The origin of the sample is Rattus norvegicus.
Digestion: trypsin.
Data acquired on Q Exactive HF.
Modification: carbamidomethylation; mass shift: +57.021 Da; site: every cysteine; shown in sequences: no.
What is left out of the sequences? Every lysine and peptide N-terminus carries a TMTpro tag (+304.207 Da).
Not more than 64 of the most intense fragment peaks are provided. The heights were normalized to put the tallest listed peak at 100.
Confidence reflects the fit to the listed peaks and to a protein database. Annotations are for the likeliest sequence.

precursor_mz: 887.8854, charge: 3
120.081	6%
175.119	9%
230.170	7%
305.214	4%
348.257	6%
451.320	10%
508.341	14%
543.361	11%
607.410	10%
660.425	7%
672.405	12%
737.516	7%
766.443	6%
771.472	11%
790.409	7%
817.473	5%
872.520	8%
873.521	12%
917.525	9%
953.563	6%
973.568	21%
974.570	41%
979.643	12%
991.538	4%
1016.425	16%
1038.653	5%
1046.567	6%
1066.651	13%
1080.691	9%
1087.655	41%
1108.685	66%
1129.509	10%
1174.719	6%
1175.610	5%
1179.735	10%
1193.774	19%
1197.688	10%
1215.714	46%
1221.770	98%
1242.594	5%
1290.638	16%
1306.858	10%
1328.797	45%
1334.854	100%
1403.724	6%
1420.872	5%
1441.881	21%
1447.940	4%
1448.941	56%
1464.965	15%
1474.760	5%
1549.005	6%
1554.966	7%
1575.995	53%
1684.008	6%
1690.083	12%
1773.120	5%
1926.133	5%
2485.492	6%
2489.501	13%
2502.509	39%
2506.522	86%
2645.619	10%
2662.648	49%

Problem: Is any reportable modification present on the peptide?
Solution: No, there is none to report.

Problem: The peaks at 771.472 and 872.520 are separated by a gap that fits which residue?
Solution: Delta = 101.048; match: threonine (T) (residue mass 101.048).

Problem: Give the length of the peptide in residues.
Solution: 18 residues long.

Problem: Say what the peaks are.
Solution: 175.119 = y1+, 543.361 = y5+, 672.405 = y6+, 771.472 = y7+, 872.520 = y8+, 973.568 = y9+, 737.516 = b1+, 979.643 = b3+, 1108.685 = b4+, 1221.770 = b5+, 1334.854 = b6+, 1447.940 = b7+, 1575.995 = b8+, 1197.688 = y11-NH3+, 1080.691 = a4+, 1193.774 = a5+, 1306.858 = a6+, 305.214 = cleaved tag

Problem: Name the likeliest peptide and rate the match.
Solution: KLEEIILQITTVEAIIAR
Posterior probability: 0.99

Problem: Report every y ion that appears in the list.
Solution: y1, y5, y6, y7, y8 and y9.

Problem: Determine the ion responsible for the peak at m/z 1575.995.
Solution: Peak at m/z 1575.995, assigned b8+: the first 8 residues (KLEEIILQ), charge 1+.

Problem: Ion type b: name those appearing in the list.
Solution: b1, b3, b4, b5, b6, b7 and b8.

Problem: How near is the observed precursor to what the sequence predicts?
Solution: m/z (calc) = 887.8852; error = +0.2 ppm.